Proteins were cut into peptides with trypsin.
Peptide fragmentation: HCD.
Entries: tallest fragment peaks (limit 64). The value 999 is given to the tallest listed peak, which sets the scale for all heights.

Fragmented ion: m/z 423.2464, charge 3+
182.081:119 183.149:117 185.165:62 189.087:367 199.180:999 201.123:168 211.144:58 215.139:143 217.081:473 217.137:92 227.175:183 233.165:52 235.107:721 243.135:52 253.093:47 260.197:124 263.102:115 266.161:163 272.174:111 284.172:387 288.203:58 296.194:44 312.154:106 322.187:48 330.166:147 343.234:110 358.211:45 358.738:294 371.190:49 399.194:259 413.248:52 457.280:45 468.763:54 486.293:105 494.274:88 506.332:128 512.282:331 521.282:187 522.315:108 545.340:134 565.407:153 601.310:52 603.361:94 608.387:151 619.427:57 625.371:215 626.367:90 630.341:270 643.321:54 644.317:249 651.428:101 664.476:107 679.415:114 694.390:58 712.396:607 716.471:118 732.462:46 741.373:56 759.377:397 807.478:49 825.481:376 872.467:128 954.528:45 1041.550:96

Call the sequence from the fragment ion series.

Charge 3+ and m/z 423.2464 put the neutral mass of the precursor at 1266.717 Da.

y ions read from the C-terminal end; the starting point is water plus a proton (19.018):
y2 284.172: +265.154 = a gap, perhaps H + K
y3 399.194: +115.022 = tentatively D
y4 512.282: +113.088 = L/I
y5 625.371: +113.089 = L/I
y6 712.396: +87.025 = S
y7 825.481: +113.085 = L/I
y8 954.528: +129.047 = E
y9 1041.550: +87.022 = S
Between the last y ion and the whole peptide (MH+): 226.17 = tentatively L/I + L/I

The steps fix [gap 226.17]SELSLL[gap 115.022][gap 265.154], where a mass stands for residues that they leave open. Leu and Ile weigh the same, so both are written L.

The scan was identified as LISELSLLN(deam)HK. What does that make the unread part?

226.17 Da is LI, whose residues add up to 226.168.
115.022 Da is N(deam), whose residues add up to 115.027.
265.154 Da is HK, whose residues add up to 265.154.
Calculated mass 1266.718 Da; observed 1266.717 Da.

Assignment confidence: very high
Peak identities: 199.180 [a2], 227.175 [b2], 266.161 [y2-18], 284.172 [y2], 296.194 [b3-18], 312.154 [ISE-18 internal], 330.166 [ISE internal], 399.194 [y3], 413.248 [y7(2+)], 468.763 [y8-18(2+)], 494.274 [y4-18], 512.282 [y4], 521.282 [y9(2+)], 625.371 [y5], 694.390 [y6-18], 712.396 [y6], 807.478 [y7-18], 825.481 [y7], 954.528 [y8], 1041.550 [y9]